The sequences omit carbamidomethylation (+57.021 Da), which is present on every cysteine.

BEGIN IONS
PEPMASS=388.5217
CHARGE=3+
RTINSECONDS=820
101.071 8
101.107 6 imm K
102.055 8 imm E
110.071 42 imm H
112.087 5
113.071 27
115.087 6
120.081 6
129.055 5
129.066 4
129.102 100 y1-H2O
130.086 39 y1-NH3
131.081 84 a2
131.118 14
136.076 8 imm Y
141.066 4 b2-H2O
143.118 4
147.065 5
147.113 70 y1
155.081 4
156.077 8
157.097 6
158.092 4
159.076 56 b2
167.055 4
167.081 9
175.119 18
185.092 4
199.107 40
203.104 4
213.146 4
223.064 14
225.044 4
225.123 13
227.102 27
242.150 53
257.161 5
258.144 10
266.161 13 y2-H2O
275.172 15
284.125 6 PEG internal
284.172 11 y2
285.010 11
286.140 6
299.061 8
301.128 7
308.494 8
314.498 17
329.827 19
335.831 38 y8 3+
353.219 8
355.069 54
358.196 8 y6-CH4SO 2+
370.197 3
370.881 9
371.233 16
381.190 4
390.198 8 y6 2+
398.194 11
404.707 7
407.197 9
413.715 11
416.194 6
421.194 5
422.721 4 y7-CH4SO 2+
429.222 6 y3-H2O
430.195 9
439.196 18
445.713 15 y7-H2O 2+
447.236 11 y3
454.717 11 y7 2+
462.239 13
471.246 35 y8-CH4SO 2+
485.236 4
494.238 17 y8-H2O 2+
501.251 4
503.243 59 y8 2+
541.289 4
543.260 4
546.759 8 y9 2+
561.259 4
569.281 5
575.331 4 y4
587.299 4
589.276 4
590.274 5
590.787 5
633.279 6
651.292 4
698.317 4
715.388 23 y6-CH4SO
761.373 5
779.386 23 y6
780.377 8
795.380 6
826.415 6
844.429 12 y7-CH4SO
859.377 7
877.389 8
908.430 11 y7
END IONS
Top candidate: ASPEGM(ox)KYHK
Probability: 99%
Calculated monoisotopic mass: 1162.5441 Da
Error: -0.7 ppm
Explained intensity: 52%
Measured neutral mass: 1162.543 Da

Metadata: The sample material stems from Mus musculus. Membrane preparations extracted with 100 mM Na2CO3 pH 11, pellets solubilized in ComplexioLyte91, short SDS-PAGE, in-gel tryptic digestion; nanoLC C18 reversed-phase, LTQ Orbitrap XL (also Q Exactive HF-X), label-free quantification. Conditions of this sample: genotype: wild type; material: lung; extract: integral membrane fraction (carbonate-extracted); time: adult. Protease for the digest: trypsin.